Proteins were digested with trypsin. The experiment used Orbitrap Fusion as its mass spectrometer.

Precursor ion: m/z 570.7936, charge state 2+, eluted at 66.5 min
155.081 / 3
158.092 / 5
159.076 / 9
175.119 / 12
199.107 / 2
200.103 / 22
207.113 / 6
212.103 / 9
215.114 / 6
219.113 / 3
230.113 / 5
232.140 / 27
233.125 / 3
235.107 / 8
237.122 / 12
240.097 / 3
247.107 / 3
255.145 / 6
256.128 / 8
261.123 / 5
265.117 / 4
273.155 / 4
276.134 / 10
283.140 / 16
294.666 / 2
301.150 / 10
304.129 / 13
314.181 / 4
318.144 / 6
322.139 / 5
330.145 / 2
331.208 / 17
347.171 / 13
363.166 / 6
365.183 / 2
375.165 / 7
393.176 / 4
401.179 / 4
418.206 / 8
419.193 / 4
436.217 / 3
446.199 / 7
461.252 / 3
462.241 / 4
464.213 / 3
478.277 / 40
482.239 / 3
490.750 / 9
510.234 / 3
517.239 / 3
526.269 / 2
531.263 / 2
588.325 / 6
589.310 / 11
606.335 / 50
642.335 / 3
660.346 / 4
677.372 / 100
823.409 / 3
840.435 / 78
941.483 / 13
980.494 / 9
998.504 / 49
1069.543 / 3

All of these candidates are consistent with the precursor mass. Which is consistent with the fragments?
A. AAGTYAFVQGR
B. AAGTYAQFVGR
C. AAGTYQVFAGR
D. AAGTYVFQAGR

Candidate B, AAGTYAQFVGR.

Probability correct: 99%
Matched peaks:
m/z 175.119: y1+
m/z 232.140: y2+
m/z 331.208: y3+
m/z 478.277: y4+
m/z 606.335: y5+
m/z 677.372: y6+
m/z 840.435: y7+
m/z 941.483: y8+
m/z 998.504: y9+
m/z 1069.543: y10+
m/z 200.103: b3+
m/z 301.150: b4+
m/z 464.213: b5+
m/z 158.092: y1-NH3+
m/z 215.114: y2-NH3+
m/z 314.181: y3-NH3+
m/z 461.252: y4-NH3+
m/z 589.310: y5-NH3+
m/z 660.346: y6-NH3+
m/z 823.409: y7-NH3+
m/z 462.241: y8-H2O++
m/z 980.494: y9-H2O+
m/z 490.750: y9-H2O++
m/z 526.269: y10-H2O++
m/z 283.140: b4-H2O+
m/z 446.199: b5-H2O+
m/z 517.239: b6-H2O+
m/z 273.155: a4+
m/z 436.217: a5+
m/z 159.076: GT internal
m/z 207.113: YA-CO internal
m/z 212.103: AGT-H2O internal
m/z 230.113: AGT internal
m/z 235.107: YA internal
m/z 237.122: TY-CO internal
m/z 247.107: TY-H2O internal
m/z 265.117: TY internal
m/z 276.134: QF internal
m/z 304.129: GTY-H2O internal
m/z 322.139: GTY internal
m/z 347.171: AQF internal
m/z 363.166: YAQ internal
m/z 393.176: AGTY internal
m/z 510.234: YAQF internal